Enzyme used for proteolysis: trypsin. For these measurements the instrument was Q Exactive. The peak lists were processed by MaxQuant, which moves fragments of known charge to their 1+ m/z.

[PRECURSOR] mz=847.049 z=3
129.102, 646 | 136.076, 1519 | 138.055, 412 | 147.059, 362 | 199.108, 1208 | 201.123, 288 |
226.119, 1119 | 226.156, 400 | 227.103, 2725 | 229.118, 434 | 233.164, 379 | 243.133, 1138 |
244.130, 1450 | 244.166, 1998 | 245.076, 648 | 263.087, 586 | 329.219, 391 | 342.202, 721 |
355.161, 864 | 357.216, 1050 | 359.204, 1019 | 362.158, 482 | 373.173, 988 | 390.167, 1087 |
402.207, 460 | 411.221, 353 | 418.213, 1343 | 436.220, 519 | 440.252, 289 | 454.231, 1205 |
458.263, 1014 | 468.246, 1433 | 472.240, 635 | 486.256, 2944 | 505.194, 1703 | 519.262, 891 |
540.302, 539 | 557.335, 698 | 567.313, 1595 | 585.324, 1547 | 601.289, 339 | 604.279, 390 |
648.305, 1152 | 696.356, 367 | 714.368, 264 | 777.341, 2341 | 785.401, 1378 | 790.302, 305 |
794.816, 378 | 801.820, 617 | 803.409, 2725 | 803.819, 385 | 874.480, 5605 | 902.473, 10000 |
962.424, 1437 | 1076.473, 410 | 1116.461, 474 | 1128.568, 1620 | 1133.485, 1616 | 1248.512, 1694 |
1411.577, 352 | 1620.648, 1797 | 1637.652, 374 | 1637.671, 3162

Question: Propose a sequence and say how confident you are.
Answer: TTRPPYSVPEYDGNNAEETC[Propionamide]PK
Confidence: 0.90

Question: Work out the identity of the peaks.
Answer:
129.10	y1-H2O
136.08	Y immonium
199.11	internal PE-CO
226.16	y2-H2O
227.10	internal PE
244.17	y2
359.20	b3
390.17	internal PEY
402.21	b7^2
418.21	y3
505.19	internal PEYD
519.26	y4
648.31	y5
777.34	y6
785.40	b7-H2O
803.41	b7
874.48	a8
902.47	b8
962.42	y8
1076.47	y9
1116.46	y10-NH3
1128.57	b10
1133.49	y10
1248.51	y11
1411.58	y12
1620.65	y14-NH3
1637.67	y14

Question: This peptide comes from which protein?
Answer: Flagellum targeting protein kharon1 (Tb10.6k15.1500, Q38A80), residues 167 to 188.